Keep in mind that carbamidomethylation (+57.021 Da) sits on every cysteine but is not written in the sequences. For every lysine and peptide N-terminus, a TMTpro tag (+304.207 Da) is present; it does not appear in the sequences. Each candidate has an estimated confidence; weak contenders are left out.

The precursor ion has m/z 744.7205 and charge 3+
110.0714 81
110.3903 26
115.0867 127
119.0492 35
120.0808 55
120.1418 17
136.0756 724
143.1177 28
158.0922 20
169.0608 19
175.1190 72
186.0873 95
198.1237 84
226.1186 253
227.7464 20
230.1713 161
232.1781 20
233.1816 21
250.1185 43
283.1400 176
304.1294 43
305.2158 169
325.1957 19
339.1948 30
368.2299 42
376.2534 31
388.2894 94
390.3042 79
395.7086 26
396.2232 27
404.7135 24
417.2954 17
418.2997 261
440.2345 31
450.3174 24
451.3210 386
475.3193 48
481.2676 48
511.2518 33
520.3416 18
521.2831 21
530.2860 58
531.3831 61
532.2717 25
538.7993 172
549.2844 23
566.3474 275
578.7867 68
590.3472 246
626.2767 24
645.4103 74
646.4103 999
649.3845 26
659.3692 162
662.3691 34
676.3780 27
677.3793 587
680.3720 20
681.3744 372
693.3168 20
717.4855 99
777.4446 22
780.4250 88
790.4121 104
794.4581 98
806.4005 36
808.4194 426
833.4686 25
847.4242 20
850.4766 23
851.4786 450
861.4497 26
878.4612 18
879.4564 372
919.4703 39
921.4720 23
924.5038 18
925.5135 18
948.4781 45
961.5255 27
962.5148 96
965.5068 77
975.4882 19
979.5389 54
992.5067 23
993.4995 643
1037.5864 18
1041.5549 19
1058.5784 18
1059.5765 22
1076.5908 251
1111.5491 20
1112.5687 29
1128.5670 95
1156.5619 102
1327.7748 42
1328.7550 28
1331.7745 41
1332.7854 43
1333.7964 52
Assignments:
y1	451.3210
y2	566.3474
y3	681.3744
y4	794.4581
y5	851.4786
y6	979.5389
y7	1076.5908
y7²⁺	538.7993
b1	418.2997
b2	475.3193
b3	590.3472
b4	677.3793
b5	808.4194
b6	879.4564
b7	993.4995
b8	1156.5619
y5-H2O	833.4686
y6-H2O	961.5255
y6-NH3	962.5148
y6-H2O²⁺	481.2676
y7-H2O	1058.5784
y7-NH3²⁺	530.2860
b4-H2O	659.3692
b5-H2O	790.4121
b6-H2O	861.4497
b7-H2O	975.4882
a1	390.3042
a4	649.3845
a5	780.4250
a7	965.5068
a8	1128.5670
int(AN-CO)	158.0922
int(AN)	186.0873
int(PQ-CO)	198.1237
int(PQ)	226.1186
int(PQG)	283.1400
int(PQGL)	396.2232
int(PQGLD)	511.2518
int(PQGLDD)	626.2767
immonium Y	136.0756
whole tag	305.2158
y7-H2O 13C	1059.5765
Possible peptides: {"LGDSMANYPQGLDDK": "99%"}
PTMs: only the fixed ones | Precursor error: +0.3 ppm | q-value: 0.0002 | Protein's organism: Homo sapiens

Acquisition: The sample analysed here came from Homo sapiens. Sample details: material: cells. The digestion used trypsin. Ions fragmented via HCD.